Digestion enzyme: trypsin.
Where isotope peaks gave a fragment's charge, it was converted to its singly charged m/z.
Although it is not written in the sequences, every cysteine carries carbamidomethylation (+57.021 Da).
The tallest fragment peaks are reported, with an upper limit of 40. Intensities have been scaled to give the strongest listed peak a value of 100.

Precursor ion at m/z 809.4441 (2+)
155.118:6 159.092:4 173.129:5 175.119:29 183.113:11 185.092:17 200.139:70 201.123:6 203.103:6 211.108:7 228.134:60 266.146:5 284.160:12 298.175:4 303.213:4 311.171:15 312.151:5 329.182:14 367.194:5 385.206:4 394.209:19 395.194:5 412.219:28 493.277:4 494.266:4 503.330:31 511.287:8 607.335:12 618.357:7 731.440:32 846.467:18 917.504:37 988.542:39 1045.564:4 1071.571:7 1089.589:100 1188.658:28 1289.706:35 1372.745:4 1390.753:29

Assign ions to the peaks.
1089.589 [y10], 200.139 [a2], 228.134 [b2], 988.542 [y9], 917.504 [y8], 1289.706 [y12], 731.440 [y6], 503.330 [y4], 175.119 [y1], 1390.753 [y13], 1188.658 [y11], 412.219 [b4-H2O], 846.467 [y7], 185.092 [int. TT-H2O], 311.171 [b3-H2O], 329.182 [b3], 183.113 [int. TV-H2O], 511.287 [b5-H2O], 211.108 [b2-NH3], 1071.571 [y10-H2O], 618.357 [y5], 203.103 [int. TT], 201.123 [int. TV], 173.129 [int. TV-CO], 303.213 [y2], 1372.745 [y13-H2O]

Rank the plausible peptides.
1. NLTTVTAADLDTVKR [0.99]

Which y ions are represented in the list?
y1, y2, y4, y5, y6, y7, y8, y9, y10, y11, y12 and y13.

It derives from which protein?
SFRICE_003980 (SFRICE_003980, A0A2H1WCU2, Spodoptera frugiperda), residues 299 to 313; the same sequence is also encoded elsewhere (other genes: 2).